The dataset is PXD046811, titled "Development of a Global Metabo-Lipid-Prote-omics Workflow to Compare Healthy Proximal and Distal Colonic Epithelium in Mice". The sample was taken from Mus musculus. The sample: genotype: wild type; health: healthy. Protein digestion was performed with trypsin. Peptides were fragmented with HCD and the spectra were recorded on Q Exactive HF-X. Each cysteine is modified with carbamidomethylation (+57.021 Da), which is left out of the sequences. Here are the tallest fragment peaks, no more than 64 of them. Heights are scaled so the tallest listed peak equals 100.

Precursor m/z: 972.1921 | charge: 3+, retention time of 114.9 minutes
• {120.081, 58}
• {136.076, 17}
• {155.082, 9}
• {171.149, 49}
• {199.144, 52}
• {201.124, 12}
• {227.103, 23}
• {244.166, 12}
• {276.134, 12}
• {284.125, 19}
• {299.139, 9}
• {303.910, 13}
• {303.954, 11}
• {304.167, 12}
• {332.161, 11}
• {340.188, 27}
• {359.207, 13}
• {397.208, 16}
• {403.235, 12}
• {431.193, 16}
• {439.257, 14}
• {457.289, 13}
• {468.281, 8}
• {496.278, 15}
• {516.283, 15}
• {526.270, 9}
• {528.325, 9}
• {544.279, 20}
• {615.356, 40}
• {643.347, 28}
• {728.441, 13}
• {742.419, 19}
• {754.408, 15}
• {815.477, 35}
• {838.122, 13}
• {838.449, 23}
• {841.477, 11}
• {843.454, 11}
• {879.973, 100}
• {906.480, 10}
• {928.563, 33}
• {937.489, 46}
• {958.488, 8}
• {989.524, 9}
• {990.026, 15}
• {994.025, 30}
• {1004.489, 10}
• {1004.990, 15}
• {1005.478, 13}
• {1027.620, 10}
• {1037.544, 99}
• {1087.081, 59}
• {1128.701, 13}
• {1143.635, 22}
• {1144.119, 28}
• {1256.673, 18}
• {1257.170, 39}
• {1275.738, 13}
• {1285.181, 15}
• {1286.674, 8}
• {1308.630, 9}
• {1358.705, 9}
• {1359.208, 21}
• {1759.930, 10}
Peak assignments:
- y2 +PK, 244.166
- y4 +GR, 457.289
- y5 +A, 528.325
- y6 +S, 615.356
- y7 +L, 728.441
- y8 +S, 815.477
- y9 +L, 928.563
- y10 +V, 1027.620
- y12 +FT, 1275.738
- y16 2+, 879.973
- y17 2+ +D, 937.489
- y18 2+ +L, 994.025
- y19 2+ +S, 1037.544
- y20 2+ +V, 1087.081
- y21 2+ +L, 1143.635
- y23 2+ +PE, 1256.673
- y24 2+ +G, 1285.181
- y25 2+ +F, 1358.705
- b2 +VV, 199.144
- b4 +FG, 403.235
- b7 +PEL, 742.419
- b8 +V, 841.477
- a2, 171.149
- int(GP), 155.082
- int(SL), 201.124
- int(PE), 227.103
- int(QF), 276.134
- int(GPE), 284.125
- int(VFG), 304.167
- int(PEL), 340.188
- int(GPEL), 397.208
- int(FGPE), 431.193
- int(PELV), 439.257
- immonium F, 120.081
- y23 2+ 13C, 1257.170
- y25 2+ 13C, 1359.208
Likeliest peptide: VVFGPELVSLDPEEQFTVLSLSAGRPK (prob. 99%)
Mods: none
Molecular formula: C133H212N32O41
Explained intensity: 72%
Bonds covered: 18 of 26
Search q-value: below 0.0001
Source protein: Major vault protein (Mvp, Q9EQK5)
Species: Mus musculus
Observed mass: 2913.554 Da
Residues whose order the peaks leave open: P5-E6, P12-Q15, F16-T17, G24-R25, P26-K27